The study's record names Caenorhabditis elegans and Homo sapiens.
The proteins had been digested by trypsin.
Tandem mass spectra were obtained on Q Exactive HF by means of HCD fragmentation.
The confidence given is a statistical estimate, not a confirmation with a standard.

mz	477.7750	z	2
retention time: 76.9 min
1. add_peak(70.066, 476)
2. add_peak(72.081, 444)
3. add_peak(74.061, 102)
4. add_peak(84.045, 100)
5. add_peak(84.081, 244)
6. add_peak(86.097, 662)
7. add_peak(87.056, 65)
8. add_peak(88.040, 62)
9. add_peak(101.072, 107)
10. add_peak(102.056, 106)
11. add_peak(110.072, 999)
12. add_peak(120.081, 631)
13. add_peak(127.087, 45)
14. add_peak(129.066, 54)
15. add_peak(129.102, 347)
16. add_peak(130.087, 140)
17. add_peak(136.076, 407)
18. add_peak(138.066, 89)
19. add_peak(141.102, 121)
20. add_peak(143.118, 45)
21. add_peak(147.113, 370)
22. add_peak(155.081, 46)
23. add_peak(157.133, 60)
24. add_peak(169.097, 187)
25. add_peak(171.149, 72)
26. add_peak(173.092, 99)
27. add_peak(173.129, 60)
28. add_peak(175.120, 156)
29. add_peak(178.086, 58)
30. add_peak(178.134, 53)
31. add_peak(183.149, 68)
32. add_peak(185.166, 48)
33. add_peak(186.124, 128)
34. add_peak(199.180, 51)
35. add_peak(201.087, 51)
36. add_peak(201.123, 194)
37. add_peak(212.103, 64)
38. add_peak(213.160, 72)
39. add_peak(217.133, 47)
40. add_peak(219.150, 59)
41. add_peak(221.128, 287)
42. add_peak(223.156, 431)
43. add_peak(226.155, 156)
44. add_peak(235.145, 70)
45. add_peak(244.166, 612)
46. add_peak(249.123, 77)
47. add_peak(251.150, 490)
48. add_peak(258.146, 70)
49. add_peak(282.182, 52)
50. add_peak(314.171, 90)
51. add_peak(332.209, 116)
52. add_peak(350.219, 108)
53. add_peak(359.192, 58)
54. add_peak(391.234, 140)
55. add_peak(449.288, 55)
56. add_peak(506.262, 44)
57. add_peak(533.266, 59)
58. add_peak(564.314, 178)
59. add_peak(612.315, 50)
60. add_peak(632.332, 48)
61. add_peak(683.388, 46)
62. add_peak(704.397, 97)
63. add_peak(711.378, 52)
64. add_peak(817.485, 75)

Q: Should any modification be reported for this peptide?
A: None to report.

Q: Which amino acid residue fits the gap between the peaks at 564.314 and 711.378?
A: That is a gap of 147.064, so it matches phenylalanine (F) (residue mass 147.068).

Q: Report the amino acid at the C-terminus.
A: Lysine, symbol K.

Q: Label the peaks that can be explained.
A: 70.066 -> imm. P, 72.081 -> imm. V, 84.081 -> imm. K-NH3, 86.097 -> imm. L/I, 88.040 -> imm. D, 110.072 -> imm. H, 120.081 -> imm. F, 129.102 -> y1-H2O, 130.087 -> y1-NH3, 147.113 -> y1, 185.166 -> internal LV-CO, 213.160 -> internal LV, 223.156 -> a2, 226.155 -> y2-H2O, 244.166 -> y2, 251.150 -> b2, 314.171 -> internal VVD, 332.209 -> b3-H2O, 350.219 -> b3, 391.234 -> y3, 449.288 -> b4, 506.262 -> y4, 564.314 -> b5, 683.388 -> a6, 704.397 -> y6, 711.378 -> b6, 817.485 -> y7

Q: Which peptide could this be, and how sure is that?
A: HLVVDFPK
Estimated probability: 0.99

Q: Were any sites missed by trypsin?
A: There are none.

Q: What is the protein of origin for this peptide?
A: TIR domain-containing protein (tol-1, Q9N5Z3, Caenorhabditis elegans), residues 927 to 934; it is shared, with other genes numbering 1.

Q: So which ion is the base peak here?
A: The peak at m/z 110.072 is the ion imm. H, which here means the immonium ion of histidine.